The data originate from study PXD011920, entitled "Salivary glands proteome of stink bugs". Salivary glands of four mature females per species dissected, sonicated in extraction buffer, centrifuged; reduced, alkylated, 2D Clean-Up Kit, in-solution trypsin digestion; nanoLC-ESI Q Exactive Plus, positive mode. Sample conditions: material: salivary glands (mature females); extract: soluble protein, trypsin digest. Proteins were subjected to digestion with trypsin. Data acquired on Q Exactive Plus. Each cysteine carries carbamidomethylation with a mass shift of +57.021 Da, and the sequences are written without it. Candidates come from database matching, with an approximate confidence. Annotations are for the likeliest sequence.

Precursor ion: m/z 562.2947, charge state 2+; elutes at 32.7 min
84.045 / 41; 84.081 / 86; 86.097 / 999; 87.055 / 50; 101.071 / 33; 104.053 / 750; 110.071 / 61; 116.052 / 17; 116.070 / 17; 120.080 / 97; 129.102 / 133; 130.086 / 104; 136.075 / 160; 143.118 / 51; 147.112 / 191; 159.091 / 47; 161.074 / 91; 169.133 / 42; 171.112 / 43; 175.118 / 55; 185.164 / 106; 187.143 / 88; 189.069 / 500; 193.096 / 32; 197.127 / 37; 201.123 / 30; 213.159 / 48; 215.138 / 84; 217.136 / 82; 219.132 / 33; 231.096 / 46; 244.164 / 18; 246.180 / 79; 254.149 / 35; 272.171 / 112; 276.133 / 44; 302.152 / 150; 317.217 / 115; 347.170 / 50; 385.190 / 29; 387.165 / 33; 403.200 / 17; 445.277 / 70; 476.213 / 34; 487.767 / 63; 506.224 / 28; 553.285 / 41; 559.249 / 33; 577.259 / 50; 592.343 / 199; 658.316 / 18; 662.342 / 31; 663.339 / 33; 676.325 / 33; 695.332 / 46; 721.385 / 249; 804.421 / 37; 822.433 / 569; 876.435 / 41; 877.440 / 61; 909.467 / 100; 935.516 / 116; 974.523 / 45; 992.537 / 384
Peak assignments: 84.045 E-H2O immonium, 84.081 K-NH3 immonium, 86.097 L/I immonium, 101.071 Q immonium, 104.053 M immonium, 120.080 F immonium, 129.102 y1-H2O, 130.086 y1-NH3, 143.118 int. GL-CO, 147.112 y1, 161.074 a2, 171.112 int. GL, 187.143 int. LT-CO, 189.069 b2, 197.127 int. LT-H2O, 215.138 int. LT, 231.096 int. TE, 246.180 y2, 276.133 int. FQ, 302.152 b3, 317.217 y3, 347.170 int. FQA, 385.190 b4-H2O, 403.200 b4, 445.277 y4, 476.213 int. EFQA, 487.767 y9-H2O++, 506.224 int. TEFQ, 553.285 p-H2O++, 592.343 y5, 721.385 y6, 804.421 y7-H2O, 822.433 y7, 935.516 y8, 974.523 y9-H2O, 992.537 y9
Suggested sequence: MGLTEFQAVK (almost certain)
Mods: none
Calculated monoisotopic mass: 1122.5743 Da
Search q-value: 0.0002
Order not fixed by the main ion series: none